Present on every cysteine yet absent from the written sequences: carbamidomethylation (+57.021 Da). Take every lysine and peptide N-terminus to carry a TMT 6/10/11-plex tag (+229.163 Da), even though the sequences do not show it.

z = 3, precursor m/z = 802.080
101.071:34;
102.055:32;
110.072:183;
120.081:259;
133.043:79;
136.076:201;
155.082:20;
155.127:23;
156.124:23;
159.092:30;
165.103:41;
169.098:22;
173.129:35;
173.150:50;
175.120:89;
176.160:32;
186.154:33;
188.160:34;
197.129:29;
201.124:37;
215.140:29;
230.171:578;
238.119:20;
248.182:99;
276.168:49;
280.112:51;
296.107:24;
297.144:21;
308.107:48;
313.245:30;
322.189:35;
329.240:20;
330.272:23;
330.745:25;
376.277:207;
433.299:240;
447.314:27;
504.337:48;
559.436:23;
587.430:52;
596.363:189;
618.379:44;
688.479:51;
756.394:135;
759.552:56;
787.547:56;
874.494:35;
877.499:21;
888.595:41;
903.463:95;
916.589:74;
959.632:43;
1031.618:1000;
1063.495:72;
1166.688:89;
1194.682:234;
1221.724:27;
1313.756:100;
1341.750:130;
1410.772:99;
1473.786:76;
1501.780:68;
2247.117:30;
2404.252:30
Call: KTVEDYFCFCYGK (99%)
Modified residues: only the fixed ones
Formula: C102[13C]12H169N20[15N]3O29S2
Bonds covered: 12 of 12
Species: Homo sapiens
Measured neutral mass: 2403.218 Da
Residues the ladder does not order: none
Peak assignments: E immonium at 102.055, F immonium at 120.081, C(cam) immonium at 133.043, Y immonium at 136.076, TV-CO internal at 173.129, TV internal at 201.124, intact tag at 230.171, FC-CO internal at 280.112, FC internal at 308.107, y1 at 376.277, y2 at 433.299, a1 at 559.436, b1 at 587.430, y3 at 596.363, b2 at 688.479, y4 at 756.394, a3 at 759.552, b3 at 787.547, a4 at 888.595, y5 at 903.463, b4 at 916.589, b5 at 1031.618, y6 at 1063.495, a6 at 1166.688, b6 at 1194.682, a7 at 1313.756, b7 at 1341.750, a8 at 1473.786, b8 at 1501.780, precursor at 2404.252

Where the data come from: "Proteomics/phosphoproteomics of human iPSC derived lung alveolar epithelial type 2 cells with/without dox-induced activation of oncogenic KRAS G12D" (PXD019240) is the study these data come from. The sample under study is from Homo sapiens. Sample conditions: strain: iPSC line with NKX2-1 GFP and SFTPC tdTomato reporters; material: iPSC-derived alveolar epithelial type 2 cells; genotype: doxycycline-inducible KRAS G12D in AAVS1; extract: whole proteome; tmt mix: doxycycline vs vehicle. Peptides were generated by digestion with trypsin. The data come from Q Exactive HF-X. The software merged each recognised isotope cluster into one peak at charge 1.